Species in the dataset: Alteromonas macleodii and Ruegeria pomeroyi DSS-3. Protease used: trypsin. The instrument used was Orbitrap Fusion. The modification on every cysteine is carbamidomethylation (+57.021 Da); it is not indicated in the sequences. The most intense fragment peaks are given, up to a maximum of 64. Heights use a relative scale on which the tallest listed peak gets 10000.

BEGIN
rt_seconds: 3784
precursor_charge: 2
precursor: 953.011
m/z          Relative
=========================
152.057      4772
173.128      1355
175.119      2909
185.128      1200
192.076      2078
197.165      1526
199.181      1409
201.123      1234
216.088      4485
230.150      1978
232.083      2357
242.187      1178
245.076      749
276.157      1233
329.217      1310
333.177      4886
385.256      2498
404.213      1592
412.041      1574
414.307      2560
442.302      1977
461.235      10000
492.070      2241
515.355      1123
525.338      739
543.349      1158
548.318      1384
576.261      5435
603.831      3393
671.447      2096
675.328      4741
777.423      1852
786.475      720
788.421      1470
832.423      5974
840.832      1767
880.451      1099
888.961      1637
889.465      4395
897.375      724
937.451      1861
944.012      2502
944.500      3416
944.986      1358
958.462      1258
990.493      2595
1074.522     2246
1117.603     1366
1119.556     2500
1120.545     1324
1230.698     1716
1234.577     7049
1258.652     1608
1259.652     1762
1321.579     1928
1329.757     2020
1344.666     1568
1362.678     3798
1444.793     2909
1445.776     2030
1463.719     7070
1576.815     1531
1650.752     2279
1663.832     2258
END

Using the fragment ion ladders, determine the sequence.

The neutral mass calculated from the precursor m/z 953.011 and charge 2+ is 1904.007 Da.

Here is the y series, read from the C-terminus and starting from water plus a proton (19.018):
y2 276.157: +257.139 = a gap that may be E + K, or R + T (this step gives no order)
y3 333.177: +57.020 = G
y4 404.213: +71.036 = A
y5 461.235: +57.022 = G
y6 576.261: +115.026 = D
y7 675.328: +99.067 = V
y8 788.421: +113.093 = L/I
y9 889.465: +101.044 = T
y10 990.493: +101.028 = T
y12 1234.577: +244.084 = a gap that may be D + E, or M(+15.99) + P (this step gives no order)
y13 1362.678: +128.101 = K
y14 1463.719: +101.041 = T
y15 1576.815: +113.096 = L/I
y16 1663.832: +87.017 = S
Last y ion to MH+: 241.18 = a gap that may be K + L/I (this step gives no order)

b series, read from the N-terminus, starting from a proton (1.007):
b2 242.187: +241.180 = a gap that may be K + L/I (this step gives no order)
b3 329.217: +87.030 = S
b4 442.302: +113.085 = L/I
b5 543.349: +101.047 = T
b6 671.447: +128.098 = K
b7 786.475: +115.028 = D
b(n) 1117.603: +331.128 = a gap (residues unknown)
b(n) 1230.698: +113.095 = L/I
b(n) 1329.757: +99.059 = V
b(n) 1444.793: +115.036 = D

Joining the ladders at b 786.475 and y 990.493: 129.05 = E

Partial sequence: [gap 241.180]SLTKDETTLVDGAG[gap 257.139]. L = Leu or Ile.

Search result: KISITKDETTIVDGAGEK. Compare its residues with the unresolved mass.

KI accounts for the 241.180 gap (calc. 241.179).
EK accounts for the 257.139 gap (calc. 257.138).
Whole peptide: calculated 1904.010 Da, measured 1904.007.

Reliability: very strong, 99%
Assigned peaks: 173.13 int(IS-CO) | 201.12 int(IS) | 230.15 int(TK) | 242.19 b2 | 245.08 int(DE) | 276.16 y2 | 329.22 b3 | 333.18 y3 | 404.21 y4 | 414.31 a4 | 442.30 b4 | 461.24 y5 | 515.36 a5 | 525.34 b5-H2O | 543.35 b5 | 576.26 y6 | 671.45 b6 | 675.33 y7 | 786.48 b7 | 788.42 y8 | 832.42 y16^2 | 880.45 y17-NH3^2 | 888.96 y17^2 | 889.47 y9 | 944.01 p-H2O^2 | 944.50 p-NH3^2 | 990.49 y10 | 1117.60 b10 | 1119.56 y11 | 1230.70 b11 | 1234.58 y12 | 1329.76 b12 | 1344.67 y13-H2O | 1362.68 y13 | 1444.79 b13 | 1463.72 y14 | 1576.82 y15 | 1663.83 y16